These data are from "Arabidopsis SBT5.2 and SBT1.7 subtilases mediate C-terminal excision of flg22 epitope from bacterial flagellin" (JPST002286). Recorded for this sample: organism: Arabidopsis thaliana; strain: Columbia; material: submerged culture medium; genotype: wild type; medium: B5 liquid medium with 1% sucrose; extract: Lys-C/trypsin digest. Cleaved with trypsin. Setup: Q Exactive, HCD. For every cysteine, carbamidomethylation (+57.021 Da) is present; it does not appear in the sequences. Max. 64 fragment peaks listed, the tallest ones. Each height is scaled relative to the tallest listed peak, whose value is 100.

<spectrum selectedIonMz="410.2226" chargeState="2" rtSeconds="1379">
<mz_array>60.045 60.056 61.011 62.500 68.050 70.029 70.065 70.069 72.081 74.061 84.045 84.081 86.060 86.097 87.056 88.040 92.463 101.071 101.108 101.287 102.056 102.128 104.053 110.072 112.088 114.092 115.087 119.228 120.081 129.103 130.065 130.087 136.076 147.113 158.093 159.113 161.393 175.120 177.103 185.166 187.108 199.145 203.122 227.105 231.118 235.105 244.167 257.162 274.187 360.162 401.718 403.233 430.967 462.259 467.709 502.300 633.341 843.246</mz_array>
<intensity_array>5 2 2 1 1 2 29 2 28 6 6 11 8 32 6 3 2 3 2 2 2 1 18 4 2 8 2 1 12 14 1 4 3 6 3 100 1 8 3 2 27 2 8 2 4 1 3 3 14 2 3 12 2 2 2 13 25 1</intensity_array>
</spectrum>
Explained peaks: a(1) 60.045, imm V 72.081, imm E-H2O 84.045, imm E 102.056, imm M 104.053, imm R-NH3 112.088, y(1)-NH3 158.093, a(2) 159.113, y(1) 175.120, b(2) 187.108, int. VM-CO 203.122, int. VM 231.118, y(2)-NH3 257.162, y(2) 274.187, int. MVE 360.162, y(3) 403.233, y(4) 502.300, y(5) 633.341
Assignment: SVMVEVR
Match confidence: 98%
Calculated mass: 818.4320 Da; Intensity explained: 59%; Cleavages seen: 5 of 6; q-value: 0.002